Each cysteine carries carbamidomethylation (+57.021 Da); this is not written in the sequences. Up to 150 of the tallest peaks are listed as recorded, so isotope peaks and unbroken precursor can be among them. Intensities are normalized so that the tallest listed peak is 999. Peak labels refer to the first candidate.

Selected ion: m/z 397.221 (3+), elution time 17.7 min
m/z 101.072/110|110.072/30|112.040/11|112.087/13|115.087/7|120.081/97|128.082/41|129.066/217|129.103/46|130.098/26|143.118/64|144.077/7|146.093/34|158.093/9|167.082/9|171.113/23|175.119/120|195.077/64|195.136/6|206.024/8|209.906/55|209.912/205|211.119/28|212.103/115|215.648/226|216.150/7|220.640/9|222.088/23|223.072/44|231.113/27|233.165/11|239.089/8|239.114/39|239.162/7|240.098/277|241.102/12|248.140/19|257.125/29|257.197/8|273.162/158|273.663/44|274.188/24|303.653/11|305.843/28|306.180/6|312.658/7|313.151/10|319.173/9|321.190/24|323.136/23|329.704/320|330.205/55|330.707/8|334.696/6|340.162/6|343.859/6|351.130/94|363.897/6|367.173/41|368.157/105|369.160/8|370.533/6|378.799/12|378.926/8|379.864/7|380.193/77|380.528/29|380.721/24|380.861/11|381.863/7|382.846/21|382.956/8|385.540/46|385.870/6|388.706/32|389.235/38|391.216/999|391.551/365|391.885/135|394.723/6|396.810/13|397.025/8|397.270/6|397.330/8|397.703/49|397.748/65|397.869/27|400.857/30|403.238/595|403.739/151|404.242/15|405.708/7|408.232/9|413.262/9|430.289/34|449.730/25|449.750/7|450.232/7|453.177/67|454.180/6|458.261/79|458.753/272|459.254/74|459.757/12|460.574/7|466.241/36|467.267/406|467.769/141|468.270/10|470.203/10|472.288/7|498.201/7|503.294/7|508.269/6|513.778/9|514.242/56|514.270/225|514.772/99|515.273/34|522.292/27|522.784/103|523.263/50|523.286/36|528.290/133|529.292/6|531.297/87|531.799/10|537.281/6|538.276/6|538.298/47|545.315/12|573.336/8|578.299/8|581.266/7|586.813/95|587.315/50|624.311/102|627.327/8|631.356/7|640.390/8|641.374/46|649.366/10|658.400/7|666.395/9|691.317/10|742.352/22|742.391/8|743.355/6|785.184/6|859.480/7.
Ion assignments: 101.072 [a1], 112.087 [immonium R-NH3], 120.081 [immonium F], 158.093 [y1-NH3], 175.119 [y1], 215.648 [y3++], 216.150 [y3++ isotope], 239.114 [b2-H2O], 240.098 [b2-NH3], 241.102 [b2-NH3 isotope], 257.125 [b2], 273.162 [y4++], 273.663 [y4++ isotope], 274.188 [y2], 321.190 [y5-NH3++], 329.704 [y5++], 330.205 [y5++ isotope], 330.707 [y5++ 2nd isotope], 367.173 [b3-H2O], 368.157 [b3-NH3], 369.160 [b3-NH3 isotope], 391.216 [parent-H2O+++], 391.551 [parent-H2O+++ isotope], 391.885 [parent-H2O+++ 2nd isotope], 394.723 [y6-NH3++], 403.238 [y6++], 403.739 [y6++ isotope], 404.242 [y6++ 2nd isotope], 413.262 [y3-NH3], 430.289 [y3], 449.730 [b7-H2O++], 450.232 [b7-H2O++ isotope], 458.261 [y7-H2O++], 458.753 [y7-NH3++], 459.254 [y7-NH3++ isotope], 459.757 [y7-NH3++ 2nd isotope], 467.267 [y7++], 467.769 [y7++ isotope], 468.270 [y7++ 2nd isotope], 508.269 [b8++], 514.242 [b4-H2O], 522.292 [y8-H2O++], 522.784 [y8-NH3++], 523.286 [y8-NH3++ isotope], 528.290 [y4-NH3], 529.292 [y4-NH3 isotope], 531.297 [y8++], 531.799 [y8++ isotope], 545.315 [y4], 627.327 [b5-H2O], 640.390 [y5-H2O], 641.374 [y5-NH3], 658.400 [y5], 742.352 [b6-H2O], 743.355 [b6-H2O isotope]
Leading candidate: QQQFLDRVR
Confidence: 0.99
Mods: none | Explained intensity: 66% | Source protein: Transcription factor 20 (TCF20, Q9UGU0) | Location: 1125-1133 | Organism: Homo sapiens | Measured neutral mass: 1188.641 Da | Stretches of unproven order: none

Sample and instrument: The sample under study is from Homo sapiens. The sample: strain: U2OS; material: cells; extract: SUMO-modified peptides enriched; method: Q Exactive HF, fractionated; fraction: fraction 5. Peptides were generated by digestion with trypsin. The data were collected using HCD fragmentation.